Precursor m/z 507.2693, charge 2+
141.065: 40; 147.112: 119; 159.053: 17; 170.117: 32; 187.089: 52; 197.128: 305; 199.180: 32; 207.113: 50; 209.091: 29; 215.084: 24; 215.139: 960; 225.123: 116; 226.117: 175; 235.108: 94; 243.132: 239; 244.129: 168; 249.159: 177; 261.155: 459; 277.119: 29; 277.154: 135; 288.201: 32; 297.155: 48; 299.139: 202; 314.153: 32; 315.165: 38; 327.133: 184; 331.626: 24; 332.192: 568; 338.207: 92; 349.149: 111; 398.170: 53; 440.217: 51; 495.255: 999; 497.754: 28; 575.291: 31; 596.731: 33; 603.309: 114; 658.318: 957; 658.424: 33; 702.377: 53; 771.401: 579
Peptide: ELLYYANK (confidence 99%)
PTMs: none
Elemental formula: C48H72N10O14
Calculated monoisotopic mass: 1012.5229 Da
Precursor error: +1.1 ppm
Intensity explained: 85%
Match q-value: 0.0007
Taxon: Bos taurus
Observed mass: 1012.524 Da
Specificity: one end was not made by the enzyme
Order not shown by the fragments: E1-L2
Matched peaks: y1+ (147.112); internal-YA-CO (207.113); a2+ (215.139); b2-H2O+ (225.123); internal-YA (235.108); b2+ (243.132); y2-NH3+ (244.129); internal-LY-CO (249.159); y2+ (261.155); internal-LY (277.154); internal-YY-CO (299.139); y3-NH3+ (315.165); internal-YY (327.133); y3+ (332.192); b3-H2O+ (338.207); internal-YAN (349.149); internal-YYA (398.170); internal-LYY (440.217); y4+ (495.255); y5+ (658.318); y6+ (771.401)

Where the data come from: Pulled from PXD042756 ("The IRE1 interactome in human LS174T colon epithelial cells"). Species of origin: Homo sapiens. Sample conditions: strain: LS174T; material: colon epithelial cell line. The digesting enzyme was trypsin. Analysis was carried out on Q Exactive. Where isotope peaks gave a fragment's charge, it was converted to its singly charged m/z.